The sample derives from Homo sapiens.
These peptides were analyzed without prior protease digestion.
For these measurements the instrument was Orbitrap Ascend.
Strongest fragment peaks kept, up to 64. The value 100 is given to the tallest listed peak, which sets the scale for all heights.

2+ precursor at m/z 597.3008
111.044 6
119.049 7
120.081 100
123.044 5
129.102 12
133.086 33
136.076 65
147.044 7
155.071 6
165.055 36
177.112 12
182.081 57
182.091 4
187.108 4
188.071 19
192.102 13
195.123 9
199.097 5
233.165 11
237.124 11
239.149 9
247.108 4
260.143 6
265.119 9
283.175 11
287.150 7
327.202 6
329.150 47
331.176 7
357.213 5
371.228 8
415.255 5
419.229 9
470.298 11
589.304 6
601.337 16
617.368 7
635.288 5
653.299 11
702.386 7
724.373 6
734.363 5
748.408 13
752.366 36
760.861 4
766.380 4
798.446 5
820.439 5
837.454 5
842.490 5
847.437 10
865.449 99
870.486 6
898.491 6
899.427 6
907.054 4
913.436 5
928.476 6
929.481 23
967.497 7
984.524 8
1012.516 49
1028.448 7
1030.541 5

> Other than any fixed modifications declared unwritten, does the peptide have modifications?
No, nothing to report.

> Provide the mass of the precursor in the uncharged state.
The value is 1192.587 Da, the product of (m/z − 1.00728) and 2.

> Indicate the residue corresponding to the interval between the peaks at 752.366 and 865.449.
The step is 113.083; leucine or isoleucine (L/I) has residue mass 113.084 and matches it.

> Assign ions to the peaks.
ion	m/z
y1	182.081
y2	329.150
y6	798.446
y7	929.481
b2	265.119
b5	653.299
b6	752.366
b7	865.449
b8	1012.516
b2-18	247.108
b5-18	635.288
b7-18	847.437
a2	237.124
a6	724.373
a7	837.454
a8	984.524
MK internal	260.143
KEV internal	357.213
KEVL internal	470.298
F immonium	120.081
Y immonium	136.076

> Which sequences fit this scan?
#1 YTMKEVLFY, 99%